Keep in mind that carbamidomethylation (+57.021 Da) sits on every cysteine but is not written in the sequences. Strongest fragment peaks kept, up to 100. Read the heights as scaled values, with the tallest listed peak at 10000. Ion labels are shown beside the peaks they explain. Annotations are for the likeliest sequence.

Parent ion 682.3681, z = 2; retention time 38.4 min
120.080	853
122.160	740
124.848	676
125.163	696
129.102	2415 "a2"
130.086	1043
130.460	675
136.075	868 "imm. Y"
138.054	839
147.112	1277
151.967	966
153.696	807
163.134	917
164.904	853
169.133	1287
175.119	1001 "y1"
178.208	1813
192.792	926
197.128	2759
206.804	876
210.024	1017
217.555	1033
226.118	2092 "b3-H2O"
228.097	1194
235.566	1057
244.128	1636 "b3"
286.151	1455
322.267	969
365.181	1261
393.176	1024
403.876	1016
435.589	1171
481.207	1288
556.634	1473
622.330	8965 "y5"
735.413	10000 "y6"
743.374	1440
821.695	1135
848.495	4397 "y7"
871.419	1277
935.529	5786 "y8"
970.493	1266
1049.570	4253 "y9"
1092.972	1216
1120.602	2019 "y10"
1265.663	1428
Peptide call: VGSANSLLGLNYR, probability 99%
PTMs: none; Molecular formula: C59H98N18O19; Precursor mass error: -2.9 ppm; Bonds covered: 7 of 12; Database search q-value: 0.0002; Protein's organism: Flavobacterium johnsoniae; Residues the ladder does not order: V1-S3, G9-Y12

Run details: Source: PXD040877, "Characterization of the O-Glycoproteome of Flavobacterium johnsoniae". The sample comes from Flavobacterium johnsoniae UW101. Conditions of this sample: strain: UW101; extract: SDS-PAGE gel bands, trypsin digest. Digest: trypsin. Source instrument: Orbitrap Fusion Lumos.